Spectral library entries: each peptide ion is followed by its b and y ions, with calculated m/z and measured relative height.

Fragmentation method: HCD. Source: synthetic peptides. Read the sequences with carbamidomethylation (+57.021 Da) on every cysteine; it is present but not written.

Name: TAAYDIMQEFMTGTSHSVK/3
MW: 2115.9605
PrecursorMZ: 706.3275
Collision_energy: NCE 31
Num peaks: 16
147.113 59 y1
173.092 100 b2
244.129 44 b3
333.213 11 y3
522.219 9 b5
557.304 11 y5
635.304 8 b6
715.373 28 y7
798.381 11 y14 2+
816.421 50 y8
855.895 11 y15 2+
937.427 12 y16 2+
947.461 50 y9
1094.530 44 y10
1223.573 30 y11
1351.631 16 y12

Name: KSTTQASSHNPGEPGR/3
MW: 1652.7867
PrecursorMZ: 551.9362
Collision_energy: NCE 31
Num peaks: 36
175.119 2 y1
216.134 3 b2
232.140 1 y2
306.659 14 y6 2+
309.166 1 b6 2+
317.182 1 b3
329.193 23 y3
363.680 3 y7 2+
432.210 4 y8 2+
458.236 3 y4
464.728 20 b9 2+
475.726 1 y9 2+
515.257 8 y5
519.242 2 y10 2+
521.749 50 b10 2+
554.760 5 y11 2+
570.276 1 b11 2+
598.786 1 b12 2+
612.310 100 y6
617.325 1 b6
618.789 3 y12 2+
663.308 4 b13 2+
669.313 7 y13 2+
704.357 1 b7
711.834 1 b14 2+
719.837 13 y14 2+
726.353 22 y7
763.353 28 y15 2+
791.389 10 b8
863.412 3 y8
928.448 7 b9
950.444 2 y9
1037.476 3 y10
1042.491 4 b10
1108.513 2 y11
1236.572 1 y12

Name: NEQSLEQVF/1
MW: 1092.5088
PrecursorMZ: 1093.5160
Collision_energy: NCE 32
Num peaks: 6
166.086 26 y1
244.093 98 b2
372.151 100 b3
459.183 57 b4
572.267 14 b5
701.310 24 b6

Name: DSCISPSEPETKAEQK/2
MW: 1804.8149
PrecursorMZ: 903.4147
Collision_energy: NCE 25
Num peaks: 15
275.171 17 y2
363.097 41 b3
475.251 6 y4
476.181 21 b4
563.213 34 b5
622.312 22 y11 2+
665.828 38 y12 2+
704.394 5 y6
722.370 5 y13 2+
802.385 18 y14 2+
845.901 52 y15 2+
876.340 9 b8
930.489 53 y8
1243.616 100 y11
1330.649 53 y12

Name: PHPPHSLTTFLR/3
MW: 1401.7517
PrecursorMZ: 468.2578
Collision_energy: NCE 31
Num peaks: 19
175.119 7 y1
235.119 82 b2
283.645 9 b5 2+
288.203 1 y2
327.161 8 b6 2+
332.172 4 b3
383.703 2 b7 2+
429.224 3 b4
435.271 4 y3
487.775 27 y8 2+
536.301 28 y9 2+
566.283 2 b5
584.827 100 y10 2+
637.367 25 y5
653.357 4 y11 2+
750.451 10 y6
837.483 18 y7
974.542 7 y8
1071.595 5 y9

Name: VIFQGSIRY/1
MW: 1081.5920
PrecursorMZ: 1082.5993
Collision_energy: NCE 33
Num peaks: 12
213.160 66 b2
338.182 27 y2
360.228 45 b3
451.266 20 y3
488.287 16 b4
538.298 14 y4
545.308 25 b5
595.320 28 y5
632.340 37 b6
723.378 20 y6
870.447 17 y7
901.525 100 b8

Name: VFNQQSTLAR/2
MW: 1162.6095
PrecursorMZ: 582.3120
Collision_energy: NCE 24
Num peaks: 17
175.119 53 y1
246.156 20 y2
247.144 51 b2
359.240 14 y3
361.187 22 b3
402.222 6 y7 2+
459.244 58 y8 2+
460.288 20 y4
489.246 14 b4
532.778 32 y9 2+
547.320 77 y5
617.304 10 b5
675.378 47 y6
803.437 47 y7
917.480 100 y8
918.468 59 b8
1064.548 7 y9

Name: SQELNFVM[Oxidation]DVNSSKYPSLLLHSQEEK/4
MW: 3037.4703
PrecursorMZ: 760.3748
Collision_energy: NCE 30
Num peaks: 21
147.113 8 y1
216.098 100 b2
276.155 8 y2
345.140 53 b3
458.225 11 b4
620.289 32 y5
640.846 27 y11 2+
722.378 7 y12 2+
741.032 22 y19 3+
757.348 33 y6
774.055 10 y20 3+
861.092 17 y22 3+
870.432 27 y7
873.457 8 y15 2+
898.786 7 y23 3+
930.479 28 y16 2+
983.516 11 y8
1037.526 28 y18 2+
1111.044 44 y19 2+
1160.578 26 y20 2+
1280.684 39 y11

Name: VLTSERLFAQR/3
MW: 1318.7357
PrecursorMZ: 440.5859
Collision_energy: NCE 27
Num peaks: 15
175.119 1 y1
213.160 6 b2
303.178 1 y2
314.207 1 b3
374.215 1 y3
395.738 2 y6 2+
400.237 1 b7 2+
460.259 1 y7 2+
503.775 8 y8 2+
509.290 1 b9 2+
521.283 1 y4
554.299 100 y9 2+
610.841 27 y10 2+
634.367 1 y5
799.467 1 b7

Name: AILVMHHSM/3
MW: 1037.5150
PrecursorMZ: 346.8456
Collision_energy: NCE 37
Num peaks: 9
150.058 19 y1
185.128 14 b2
237.090 15 y2
298.213 3 b3
321.628 4 y5 2+
374.149 100 y3
511.208 28 y4
642.249 15 y5
741.317 5 y6

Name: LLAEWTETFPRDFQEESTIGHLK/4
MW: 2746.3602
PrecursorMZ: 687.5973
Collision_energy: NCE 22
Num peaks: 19
147.113 5 y1
227.175 72 b2
298.213 15 b3
378.224 4 y7 2+
427.255 8 b4
454.277 7 y4
644.830 5 y11 2+
672.851 5 b11 2+
712.352 18 y18 3+
774.378 50 y19 3+
817.392 24 y20 3+
828.921 13 y14 2+
841.071 100 y21 3+
878.766 14 y22 3+
902.455 7 y15 2+
944.472 5 b8
952.979 11 y16 2+
1017.500 7 y17 2+
1068.024 8 y18 2+

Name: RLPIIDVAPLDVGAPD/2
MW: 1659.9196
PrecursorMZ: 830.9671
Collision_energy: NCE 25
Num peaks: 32
134.045 1 y1
231.098 100 y2
270.192 2 b2
302.135 4 y3
359.156 2 y4
439.777 1 b8 2+
458.225 2 y5
480.329 1 b4
488.303 1 b9 2+
544.845 1 b10 2+
573.251 1 y6
593.413 3 b5
602.358 6 b11 2+
651.893 4 b12 2+
680.403 14 b13 2+
686.336 1 y7
708.440 3 b6
715.922 5 b14 2+
764.448 1 b15 2+
783.388 6 y8
807.509 6 b7
854.425 2 y9
878.546 20 b8
975.599 1 b9
1068.521 1 y11
1088.683 3 b10
1181.605 1 y12
1203.710 6 b11
1302.778 6 b12
1359.799 3 b13
1391.742 1 y14
1430.837 39 b14